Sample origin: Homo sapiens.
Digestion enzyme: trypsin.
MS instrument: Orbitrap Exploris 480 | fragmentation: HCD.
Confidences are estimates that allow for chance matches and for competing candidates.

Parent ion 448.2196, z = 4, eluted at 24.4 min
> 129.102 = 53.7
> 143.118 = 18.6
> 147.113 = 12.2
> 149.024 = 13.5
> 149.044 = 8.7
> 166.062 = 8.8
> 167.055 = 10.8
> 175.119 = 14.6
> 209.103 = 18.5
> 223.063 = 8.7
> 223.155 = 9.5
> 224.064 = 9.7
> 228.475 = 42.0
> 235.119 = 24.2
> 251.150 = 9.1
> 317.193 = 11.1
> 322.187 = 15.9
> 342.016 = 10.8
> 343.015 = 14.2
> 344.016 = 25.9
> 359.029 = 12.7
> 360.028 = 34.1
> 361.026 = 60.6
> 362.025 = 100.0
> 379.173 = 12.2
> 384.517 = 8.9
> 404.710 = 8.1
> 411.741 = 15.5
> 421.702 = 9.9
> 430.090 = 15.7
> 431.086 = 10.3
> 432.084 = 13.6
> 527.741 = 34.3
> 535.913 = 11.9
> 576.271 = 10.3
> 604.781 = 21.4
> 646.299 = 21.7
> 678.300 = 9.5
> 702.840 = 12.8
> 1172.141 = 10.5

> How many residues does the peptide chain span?
Number of residues: 16.

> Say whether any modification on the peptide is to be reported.
Yes - oxidation on M5.

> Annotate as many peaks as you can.
y1 175.12, y3 317.19, b3 322.19, y10+++ 384.52, y7++ 421.70, y9++ 527.74, y14+++ 535.91, y10++ 576.27, y11++ 604.78, y12-CH4SO++ 646.30, y12++ 678.30

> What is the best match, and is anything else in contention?
IAHIM[Oxidation]GPPDRCEHAAR [very strong, 99%]

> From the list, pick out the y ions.
y1, y3, y7, y9, y10, y11, y12 and y14.

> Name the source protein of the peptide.
Far upstream element-binding protein 2 (KHSRP, Q92945), residues 369 to 384.